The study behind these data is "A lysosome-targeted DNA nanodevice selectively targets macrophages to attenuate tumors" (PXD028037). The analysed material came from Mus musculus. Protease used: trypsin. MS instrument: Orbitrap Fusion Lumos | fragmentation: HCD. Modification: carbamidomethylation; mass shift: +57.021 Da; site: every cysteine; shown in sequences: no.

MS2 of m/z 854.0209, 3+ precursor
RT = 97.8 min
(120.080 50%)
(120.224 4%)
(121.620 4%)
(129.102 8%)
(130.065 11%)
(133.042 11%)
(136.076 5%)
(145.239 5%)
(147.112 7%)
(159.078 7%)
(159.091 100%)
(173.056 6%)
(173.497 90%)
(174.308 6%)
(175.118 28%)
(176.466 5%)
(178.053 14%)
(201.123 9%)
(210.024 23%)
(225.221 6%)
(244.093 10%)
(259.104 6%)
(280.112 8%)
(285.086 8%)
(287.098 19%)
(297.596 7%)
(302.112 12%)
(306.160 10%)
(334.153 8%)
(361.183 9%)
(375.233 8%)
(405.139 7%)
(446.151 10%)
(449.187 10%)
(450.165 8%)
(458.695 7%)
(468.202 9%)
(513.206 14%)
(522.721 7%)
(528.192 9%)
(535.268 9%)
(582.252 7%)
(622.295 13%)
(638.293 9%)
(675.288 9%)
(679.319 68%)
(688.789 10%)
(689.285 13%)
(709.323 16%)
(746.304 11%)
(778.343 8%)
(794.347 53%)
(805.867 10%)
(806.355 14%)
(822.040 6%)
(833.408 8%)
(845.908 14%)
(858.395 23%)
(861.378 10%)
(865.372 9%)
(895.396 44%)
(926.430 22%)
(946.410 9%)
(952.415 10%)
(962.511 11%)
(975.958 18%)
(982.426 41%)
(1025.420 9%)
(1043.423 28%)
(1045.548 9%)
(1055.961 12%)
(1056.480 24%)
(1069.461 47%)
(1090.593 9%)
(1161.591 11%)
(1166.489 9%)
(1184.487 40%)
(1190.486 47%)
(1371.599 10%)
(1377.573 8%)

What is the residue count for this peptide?
Number of residues: 24.

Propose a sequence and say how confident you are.
1) N(+0.98)GAGLHSASSCFWDSSTDGSCTVR, 0.98

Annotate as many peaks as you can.
y1 at 175.118; y3 at 375.233; y4 at 535.268; y5 at 622.295; y6 at 679.319; y7 at 794.347; y8 at 895.396; y9 at 982.426; y10 at 1069.461; y11 at 1184.487; b2 at 173.056; b3 at 244.093; b7 at 638.293; b8 at 709.323; b11 at 1043.423; b12 at 1190.486; b13++ at 688.789; b14++ at 746.304; y11-H2O at 1166.489; b9-H2O at 778.343; b10-H2O at 865.372; b11-H2O at 1025.420; b11-H2O++ at 513.206; internal SA at 159.078; internal TV at 201.123; internal WD at 302.112; internal FW-CO at 306.160; internal FW at 334.153; immonium F at 120.080; immonium C(cam) at 133.042; immonium W at 159.091; b13++ isotope at 689.285

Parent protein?
Dynein light chain Tctex-type 1 (Dynlt1, P51807), residues 73 to 96; the same sequence is also encoded elsewhere (other genes: 2).